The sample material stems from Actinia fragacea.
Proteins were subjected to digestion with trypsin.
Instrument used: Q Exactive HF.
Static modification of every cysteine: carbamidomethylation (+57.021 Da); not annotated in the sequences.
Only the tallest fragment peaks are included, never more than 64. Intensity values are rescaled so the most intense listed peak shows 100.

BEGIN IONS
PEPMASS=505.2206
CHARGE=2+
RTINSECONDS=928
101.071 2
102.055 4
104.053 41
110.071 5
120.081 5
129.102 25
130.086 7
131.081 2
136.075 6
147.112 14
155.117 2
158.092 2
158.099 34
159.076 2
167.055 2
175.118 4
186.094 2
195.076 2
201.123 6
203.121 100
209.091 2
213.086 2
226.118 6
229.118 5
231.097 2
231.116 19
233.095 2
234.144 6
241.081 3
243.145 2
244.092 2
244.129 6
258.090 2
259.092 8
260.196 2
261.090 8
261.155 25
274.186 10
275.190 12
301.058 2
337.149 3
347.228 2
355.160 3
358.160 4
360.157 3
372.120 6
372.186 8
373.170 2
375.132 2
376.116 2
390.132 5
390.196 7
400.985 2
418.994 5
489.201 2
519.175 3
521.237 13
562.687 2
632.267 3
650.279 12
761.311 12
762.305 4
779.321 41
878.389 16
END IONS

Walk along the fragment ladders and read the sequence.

The precursor sits at m/z 505.2206 with charge 2+, so the neutral mass is 1008.427 Da.

y series from the C-terminal end, starting value H2O + H+ (19.018):
y1 147.112: +128.094 = K
y2 261.155: +114.043 = N
y3 390.196: +129.041 = E
y4 521.237: +131.041 = M
y5 650.279: +129.042 = E
y6 779.321: +129.042 = E
y7 878.389: +99.068 = V
Gap from the last y ion to MH+: 131.04 = M

For the b series, read from the N-terminus and start from a proton (1.007):
b2 231.116: +230.109 = tentatively E + T, or M + V, order unknown
b3 360.157: +129.041 = E
b4 489.201: +129.044 = E

The matched sequence, MVEEMENK, has a theoretical mass of 1008.426 Da.

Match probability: 99%
Peak annotations: 102.06 = immonium E, 104.05 = immonium M, 129.10 = y1-H2O, 130.09 = y1-NH3, 147.11 = y1, 201.12 = internal VE-CO, 203.12 = a2, 229.12 = internal VE, 231.10 = internal EE-CO, 231.12 = b2, 233.10 = internal EM-CO, 241.08 = internal EE-H2O, 243.15 = y2-H2O, 244.09 = internal EN, 244.13 = y2-NH3, 259.09 = internal EE, 261.09 = internal EM, 261.16 = y2, 358.16 = internal VEE, 360.16 = b3, 372.12 = internal EEM-H2O, 372.19 = y3-H2O, 373.17 = y3-NH3, 375.13 = internal MEN, 390.13 = internal EEM, 390.20 = y3, 489.20 = b4, 519.18 = internal EEME, 521.24 = y4, 632.27 = y5-H2O, 650.28 = y5, 761.31 = y6-H2O, 779.32 = y6, 878.39 = y7